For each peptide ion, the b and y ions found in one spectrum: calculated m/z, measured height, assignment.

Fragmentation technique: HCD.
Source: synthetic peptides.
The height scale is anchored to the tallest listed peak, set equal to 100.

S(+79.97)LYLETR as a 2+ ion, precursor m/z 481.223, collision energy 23
Mz 175.119 Int 3 <y1>
Mz 276.167 Int 17 <y2>
Mz 281.090 Int 10 <b2>
Mz 341.182 Int 30 <y5++>
Mz 405.209 Int 36 <y3>
Mz 444.153 Int 21 <b3>
Mz 518.293 Int 100 <y4>
Mz 681.357 Int 85 <y5>
Mz 794.441 Int 6 <y6>

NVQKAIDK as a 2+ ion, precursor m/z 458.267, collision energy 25
Mz 147.113 Int 50 <y1>
Mz 214.119 Int 44 <b2>
Mz 262.140 Int 25 <y2>
Mz 342.177 Int 11 <b3>
Mz 351.711 Int 9 <y6++>
Mz 375.224 Int 11 <y3>
Mz 401.245 Int 36 <y7++>
Mz 446.261 Int 19 <y4>
Mz 541.309 Int 11 <b5>
Mz 574.356 Int 33 <y5>
Mz 654.393 Int 11 <b6>
Mz 702.414 Int 100 <y6>
Mz 769.420 Int 23 <b7>
Mz 801.483 Int 7 <y7>

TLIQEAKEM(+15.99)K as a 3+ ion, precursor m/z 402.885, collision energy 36
Mz 147.113 Int 33 <y1>
Mz 212.099 Int 13 <y3++>
Mz 215.139 Int 63 <b2>
Mz 294.148 Int 79 <y2>
Mz 311.665 Int 11 <y5++>
Mz 423.191 Int 49 <y3>
Mz 440.216 Int 66 <y7++>
Mz 496.758 Int 12 <y8++>
Mz 551.286 Int 40 <y4>
Mz 622.323 Int 67 <y5>
Mz 751.365 Int 100 <y6>
Mz 879.424 Int 35 <y7>

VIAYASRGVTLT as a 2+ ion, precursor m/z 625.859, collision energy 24
Mz 120.066 Int 7 <y1>
Mz 213.160 Int 68 <b2>
Mz 233.150 Int 17 <y2>
Mz 284.197 Int 31 <b3>
Mz 334.197 Int 10 <y3>
Mz 447.260 Int 5 <b4>
Mz 459.264 Int 4 <b9++>
Mz 484.264 Int 1 <y9++>
Mz 490.287 Int 3 <y5>
Mz 509.788 Int 20 <b10++>
Mz 518.297 Int 4 <b5>
Mz 519.783 Int 5 <y10++>
Mz 566.330 Int 5 <b11++>
Mz 576.325 Int 2 <y11++>
Mz 646.388 Int 3 <y6>
Mz 733.420 Int 16 <y7>
Mz 761.430 Int 6 <b7>
Mz 804.457 Int 29 <y8>
Mz 818.452 Int 3 <b8>
Mz 917.520 Int 35 <b9>
Mz 967.521 Int 32 <y9>
Mz 1018.568 Int 36 <b10>
Mz 1038.558 Int 100 <y10>
Mz 1131.652 Int 6 <b11>
Mz 1151.642 Int 3 <y11>

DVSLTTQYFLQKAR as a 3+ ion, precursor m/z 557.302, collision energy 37
Mz 175.119 Int 16 <y1>
Mz 215.103 Int 37 <b2>
Mz 246.156 Int 13 <y2>
Mz 302.135 Int 10 <b3>
Mz 374.251 Int 19 <y3>
Mz 381.735 Int 2 <y6++>
Mz 463.266 Int 5 <y7++>
Mz 502.310 Int 32 <y4>
Mz 527.296 Int 5 <y8++>
Mz 577.819 Int 15 <y9++>
Mz 615.394 Int 45 <y5>
Mz 628.343 Int 13 <y10++>
Mz 684.885 Int 4 <y11++>
Mz 728.401 Int 8 <y12++>
Mz 762.462 Int 74 <y6>
Mz 925.525 Int 100 <y7>
Mz 1053.584 Int 41 <y8>
Mz 1154.632 Int 26 <y9>
Mz 1255.679 Int 20 <y10>

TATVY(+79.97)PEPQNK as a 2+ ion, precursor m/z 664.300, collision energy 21
Mz 147.113 Int 2 <y1>
Mz 173.092 Int 8 <b2>
Mz 261.156 Int 2 <y2>
Mz 274.140 Int 9 <b3>
Mz 373.208 Int 9 <b4>
Mz 478.200 Int 3 <y7++>
Mz 486.267 Int 15 <y4>
Mz 527.734 Int 19 <y8++>
Mz 578.258 Int 100 <y9++>
Mz 613.776 Int 3 <y10++>
Mz 616.238 Int 41 <b5>
Mz 712.362 Int 82 <y6>
Mz 842.333 Int 8 <b7>
Mz 955.392 Int 38 <y7>
Mz 1054.460 Int 13 <y8>
Mz 1067.444 Int 1 <b9>
Mz 1155.508 Int 10 <y9>
Mz 1181.487 Int 1 <b10>

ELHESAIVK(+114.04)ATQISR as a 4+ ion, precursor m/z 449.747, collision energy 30
Mz 175.119 Int 23 <y1>
Mz 262.151 Int 56 <y2>
Mz 302.674 Int 3 <y5++>
Mz 375.235 Int 71 <y3>
Mz 380.193 Int 14 <b3>
Mz 459.262 Int 62 <y7++>
Mz 503.294 Int 38 <y4>
Mz 508.796 Int 69 <y8++>
Mz 509.235 Int 6 <b4>
Mz 565.338 Int 3 <y9++>
Mz 596.267 Int 15 <b5>
Mz 604.341 Int 53 <y5>
Mz 667.305 Int 51 <b6>
Mz 675.378 Int 100 <y6>
Mz 780.389 Int 20 <b7>
Mz 879.457 Int 9 <b8>
Mz 917.516 Int 12 <y7>

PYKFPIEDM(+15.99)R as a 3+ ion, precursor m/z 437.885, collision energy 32
Mz 175.119 Int 27 <y1>
Mz 195.113 Int 2 <b3++>
Mz 261.123 Int 25 <b2>
Mz 268.647 Int 7 <b4++>
Mz 317.173 Int 59 <b5++>
Mz 322.154 Int 93 <y2>
Mz 373.715 Int 7 <b6++>
Mz 388.684 Int 25 <y6++>
Mz 437.181 Int 31 <y3>
Mz 462.218 Int 8 <y7++>
Mz 495.750 Int 5 <b8++>
Mz 526.266 Int 5 <y8++>
Mz 536.287 Int 63 <b4>
Mz 566.224 Int 100 <y4>
Mz 607.797 Int 5 <y9++>
Mz 633.340 Int 12 <b5>
Mz 679.308 Int 24 <y5>
Mz 746.424 Int 2 <b6>
Mz 776.361 Int 54 <y6>
Mz 923.429 Int 19 <y7>

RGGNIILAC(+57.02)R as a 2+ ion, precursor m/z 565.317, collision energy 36
Mz 175.119 Int 93 <y1>
Mz 306.185 Int 17 <b6++>
Mz 335.150 Int 10 <y2>
Mz 362.727 Int 9 <b7++>
Mz 385.194 Int 16 <b4>
Mz 398.245 Int 3 <b8++>
Mz 406.187 Int 17 <y3>
Mz 498.278 Int 72 <b5>
Mz 519.271 Int 36 <y4>
Mz 611.362 Int 86 <b6>
Mz 632.355 Int 36 <y5>
Mz 724.446 Int 62 <b7>
Mz 745.439 Int 26 <y6>
Mz 795.484 Int 66 <b8>
Mz 859.482 Int 5 <y7>
Mz 916.503 Int 25 <y8>
Mz 955.514 Int 25 <b9>
Mz 973.525 Int 100 <y9>

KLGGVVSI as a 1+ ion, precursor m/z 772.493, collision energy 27
Mz 219.134 Int 3 <y2>
Mz 242.186 Int 2 <b2>
Mz 299.208 Int 11 <b3>
Mz 318.202 Int 6 <y3>
Mz 356.229 Int 4 <b4>
Mz 455.298 Int 66 <b5>
Mz 531.314 Int 6 <y6>
Mz 554.366 Int 100 <b6>
Mz 641.398 Int 37 <b7>
Mz 644.398 Int 7 <y7>

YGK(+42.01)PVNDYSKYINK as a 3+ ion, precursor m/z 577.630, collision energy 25
Mz 147.113 Int 2 <y1>
Mz 221.092 Int 4 <b2>
Mz 261.156 Int 3 <y2>
Mz 391.198 Int 40 <b3>
Mz 458.250 Int 4 <y7++>
Mz 515.764 Int 1 <y8++>
Mz 537.303 Int 2 <y4>
Mz 572.785 Int 4 <y9++>
Mz 587.319 Int 1 <b5>
Mz 622.320 Int 2 <y10++>
Mz 665.398 Int 1 <y5>
Mz 670.846 Int 100 <y11++>
Mz 752.430 Int 4 <y6>
Mz 755.899 Int 10 <y12++>
Mz 784.409 Int 16 <y13++>
Mz 816.389 Int 3 <b7>
Mz 915.493 Int 2 <y7>
Mz 1030.520 Int 1 <y8>
Mz 1144.563 Int 3 <y9>
Mz 1340.684 Int 1 <y11>

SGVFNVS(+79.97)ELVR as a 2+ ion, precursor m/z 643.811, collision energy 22
Mz 175.119 Int 41 <y1>
Mz 244.129 Int 68 <b3>
Mz 274.187 Int 25 <y2>
Mz 387.271 Int 13 <y3>
Mz 391.198 Int 24 <b4>
Mz 505.241 Int 18 <b5>
Mz 516.314 Int 22 <y4>
Mz 522.250 Int 95 <y8++>
Mz 571.784 Int 16 <y9++>
Mz 604.309 Int 32 <b6>
Mz 683.312 Int 78 <y5>
Mz 782.381 Int 40 <y6>
Mz 896.424 Int 71 <y7>
Mz 1043.492 Int 100 <y8>

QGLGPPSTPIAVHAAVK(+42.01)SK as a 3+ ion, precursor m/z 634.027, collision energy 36
Mz 147.113 Int 34 <y1>
Mz 186.087 Int 69 <b2>
Mz 234.145 Int 28 <y2>
Mz 299.171 Int 67 <b3>
Mz 391.730 Int 49 <y7++>
Mz 404.250 Int 52 <y3>
Mz 476.782 Int 10 <y9++>
Mz 503.319 Int 19 <y4>
Mz 574.356 Int 50 <y5>
Mz 581.851 Int 84 <y11++>
Mz 628.343 Int 9 <b13++>
Mz 632.375 Int 22 <y12++>
Mz 645.393 Int 85 <y6>
Mz 675.891 Int 26 <y13++>
Mz 724.417 Int 57 <y14++>
Mz 772.943 Int 64 <y15++>
Mz 782.452 Int 100 <y7>
Mz 881.520 Int 39 <y8>
Mz 952.557 Int 49 <y9>
Mz 1065.641 Int 9 <y10>
Mz 1162.694 Int 81 <y11>
Mz 1263.742 Int 9 <y12>
Mz 1350.774 Int 12 <y13>
Mz 1447.827 Int 25 <y14>